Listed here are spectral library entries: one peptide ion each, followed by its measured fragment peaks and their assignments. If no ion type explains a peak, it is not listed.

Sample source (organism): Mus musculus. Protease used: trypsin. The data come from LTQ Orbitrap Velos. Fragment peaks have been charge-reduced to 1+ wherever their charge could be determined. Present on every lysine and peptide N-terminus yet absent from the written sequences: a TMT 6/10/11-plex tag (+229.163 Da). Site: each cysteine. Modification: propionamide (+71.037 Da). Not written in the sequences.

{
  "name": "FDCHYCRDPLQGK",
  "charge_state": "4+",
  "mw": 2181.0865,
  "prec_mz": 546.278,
  "masses": [110.072, 136.076, 376.278, 402.190, 433.299, 492.267, 561.356, 583.938, 608.837, 706.317, 1379.738, 1411.618, 1593.750, 1621.747, 1690.841],
  "heights": [411, 365, 235, 271, 569, 1000, 469, 187, 297, 154, 652, 215, 99, 332, 541],
  "assignment": ["H immonium", "Y immonium", "y1", "b4++", "y2", "b2", "y3", "b11+++", "y8++", "b8++", "y9", "b8", "a10", "b10", "y11"]
}
Confidence in the match: 0.99

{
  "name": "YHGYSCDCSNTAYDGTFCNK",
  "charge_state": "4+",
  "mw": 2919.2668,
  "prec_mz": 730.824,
  "masses": [120.081, 136.076, 230.171, 294.128, 322.123, 376.276, 473.296, 490.320, 647.344, 664.366, 726.571, 726.821, 811.435, 1501.609, 1584.642, 1602.650, 1655.674, 1673.692, 1836.755, 1951.780, 2008.804, 2081.846, 2091.843, 2109.852, 2238.905, 2256.922],
  "heights": [564, 147, 49, 45, 46, 240, 39, 713, 68, 1000, 43, 65, 307, 40, 63, 125, 88, 331, 190, 208, 210, 48, 394, 290, 102, 108],
  "assignment": ["F immonium", "Y immonium", "whole tag", "int. FC-CO", "int. FC", "y1", "y2-NH3", "y2", "y3-NH3", "y3", "precursor-NH3++++", "precursor-NH3++++ M+1", "y4", "b10", "b11-H2O", "b11", "b12-H2O", "b12", "b13", "b14", "b15", "a16", "b16-H2O", "b16", "b17-H2O", "b17"]
}
Confidence in the match: 0.99

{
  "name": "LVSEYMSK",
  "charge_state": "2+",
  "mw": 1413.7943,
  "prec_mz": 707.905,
  "masses": [104.054, 136.077, 230.172, 315.261, 343.257, 376.278, 442.327, 463.313, 529.361, 594.349, 658.404, 698.903, 757.415, 821.473, 952.508, 973.498, 1039.543, 1072.560, 1414.810],
  "heights": [46, 57, 980, 152, 251, 164, 129, 103, 68, 97, 115, 45, 111, 101, 78, 183, 46, 151, 1000],
  "assignment": ["M immonium", "Y immonium", "whole tag", "a1", "b1", "y1", "b2", "y2", "b3", "y3", "b4", "precursor-H2O++", "y4", "b5", "b6", "y6", "b7", "y7", "precursor"]
}
Confidence in the match: 0.99